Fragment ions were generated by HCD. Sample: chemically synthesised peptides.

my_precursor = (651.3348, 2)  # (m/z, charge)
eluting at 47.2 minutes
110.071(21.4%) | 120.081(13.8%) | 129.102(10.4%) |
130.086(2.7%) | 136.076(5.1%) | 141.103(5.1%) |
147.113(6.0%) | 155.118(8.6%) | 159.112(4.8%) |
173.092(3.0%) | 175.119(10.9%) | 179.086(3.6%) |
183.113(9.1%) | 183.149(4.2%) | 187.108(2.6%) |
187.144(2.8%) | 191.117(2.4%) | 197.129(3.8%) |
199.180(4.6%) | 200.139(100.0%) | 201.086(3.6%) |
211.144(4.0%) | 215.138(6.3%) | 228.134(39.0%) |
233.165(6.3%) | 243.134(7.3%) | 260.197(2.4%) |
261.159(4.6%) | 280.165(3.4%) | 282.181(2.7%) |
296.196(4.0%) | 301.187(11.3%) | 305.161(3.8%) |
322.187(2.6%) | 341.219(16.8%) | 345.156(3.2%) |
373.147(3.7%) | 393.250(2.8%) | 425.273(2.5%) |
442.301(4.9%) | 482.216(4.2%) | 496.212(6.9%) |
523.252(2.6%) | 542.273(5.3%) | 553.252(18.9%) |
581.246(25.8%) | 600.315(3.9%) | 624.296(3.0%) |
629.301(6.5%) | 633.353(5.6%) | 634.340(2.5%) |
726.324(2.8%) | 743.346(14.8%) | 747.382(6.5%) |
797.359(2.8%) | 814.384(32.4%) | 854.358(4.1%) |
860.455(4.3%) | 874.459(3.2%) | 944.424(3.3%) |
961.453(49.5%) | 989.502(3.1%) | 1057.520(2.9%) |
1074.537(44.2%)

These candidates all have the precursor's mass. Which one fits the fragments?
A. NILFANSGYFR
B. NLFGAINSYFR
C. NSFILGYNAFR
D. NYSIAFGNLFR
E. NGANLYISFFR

A, which is NILFANSGYFR. Looking at matched b and y ions, we get 10 for A, 4 for B, 2 for C, 2 for D and 2 for E.

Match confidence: 0.99
Assignments: 200.139: a2, 961.453: y8, 1074.537: y9, 228.134: b2, 814.384: y7, 341.219: b3, 743.346: y6, 120.081: immonium F, 175.119: y1, 629.301: y5, 233.165: int(LF-CO), 542.273: y4, 136.076: immonium Y, 261.159: int(LF), 305.161: y2-NH3, 944.424: y8-NH3, 797.359: y7-NH3, 726.324: y6-NH3, 322.187: y2